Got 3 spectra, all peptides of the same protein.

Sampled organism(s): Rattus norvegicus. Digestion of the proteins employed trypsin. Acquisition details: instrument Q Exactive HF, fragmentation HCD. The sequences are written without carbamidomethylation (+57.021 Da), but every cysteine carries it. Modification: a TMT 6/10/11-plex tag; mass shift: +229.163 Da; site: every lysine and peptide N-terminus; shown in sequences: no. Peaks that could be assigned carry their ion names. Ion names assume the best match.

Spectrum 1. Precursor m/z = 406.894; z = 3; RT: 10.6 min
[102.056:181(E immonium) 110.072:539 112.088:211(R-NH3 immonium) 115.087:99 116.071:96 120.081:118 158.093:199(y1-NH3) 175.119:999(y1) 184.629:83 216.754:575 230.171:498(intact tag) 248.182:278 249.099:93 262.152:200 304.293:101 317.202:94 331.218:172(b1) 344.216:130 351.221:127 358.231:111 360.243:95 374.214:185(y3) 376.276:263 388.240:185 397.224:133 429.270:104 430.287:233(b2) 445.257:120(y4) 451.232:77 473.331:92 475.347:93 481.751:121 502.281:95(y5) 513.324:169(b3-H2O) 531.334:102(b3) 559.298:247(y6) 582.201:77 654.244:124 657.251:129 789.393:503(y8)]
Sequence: TVTEGGAAQR - 99%

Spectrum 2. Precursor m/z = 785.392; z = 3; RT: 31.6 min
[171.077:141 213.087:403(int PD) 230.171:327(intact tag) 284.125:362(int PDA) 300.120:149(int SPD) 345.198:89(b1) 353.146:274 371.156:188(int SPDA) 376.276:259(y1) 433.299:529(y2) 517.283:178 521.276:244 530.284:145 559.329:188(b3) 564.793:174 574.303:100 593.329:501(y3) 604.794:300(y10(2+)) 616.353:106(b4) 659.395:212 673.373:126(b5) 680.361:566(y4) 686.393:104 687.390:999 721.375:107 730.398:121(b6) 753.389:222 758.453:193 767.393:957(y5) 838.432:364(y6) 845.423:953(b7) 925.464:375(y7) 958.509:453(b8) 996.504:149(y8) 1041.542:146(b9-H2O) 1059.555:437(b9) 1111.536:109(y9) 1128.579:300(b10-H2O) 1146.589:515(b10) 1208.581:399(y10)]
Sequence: DLTGGGDLTSPDASASSCGK - 99%

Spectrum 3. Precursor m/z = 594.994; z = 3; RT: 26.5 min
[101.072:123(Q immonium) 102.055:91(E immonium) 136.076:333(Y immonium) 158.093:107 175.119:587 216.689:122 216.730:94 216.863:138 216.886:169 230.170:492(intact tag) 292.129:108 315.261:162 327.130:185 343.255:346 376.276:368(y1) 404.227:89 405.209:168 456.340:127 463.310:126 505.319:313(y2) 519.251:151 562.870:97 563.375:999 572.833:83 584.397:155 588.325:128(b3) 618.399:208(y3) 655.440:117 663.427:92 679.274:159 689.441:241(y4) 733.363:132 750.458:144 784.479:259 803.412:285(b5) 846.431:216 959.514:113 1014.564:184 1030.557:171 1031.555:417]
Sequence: ETQSQYQALEK - 99%

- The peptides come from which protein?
  Neurabin-1 (Ppp1r9a, O35867).

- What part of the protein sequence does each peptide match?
  DLTGGGDLTSPDASASSCGK (363-382), TVTEGGAAQR (539-548), ETQSQYQALEK (753-763).

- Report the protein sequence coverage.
  41 of 1095 residues, which is 4%.